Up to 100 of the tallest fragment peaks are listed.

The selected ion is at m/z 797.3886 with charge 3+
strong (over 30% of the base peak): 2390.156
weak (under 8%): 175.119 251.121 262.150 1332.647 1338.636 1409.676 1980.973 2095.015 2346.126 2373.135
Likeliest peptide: MFGGPGTASRPSSSRSYVTTSTR
Reliability: tentative
Could also be: none
Peak labels:
175.119	y1
1980.973	y19-NH3
2095.015	y21-NH3
251.121	a2
2390.156	precursor

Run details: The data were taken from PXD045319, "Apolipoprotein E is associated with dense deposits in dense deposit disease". The sample was prepared from Homo sapiens. Digestion enzyme: trypsin.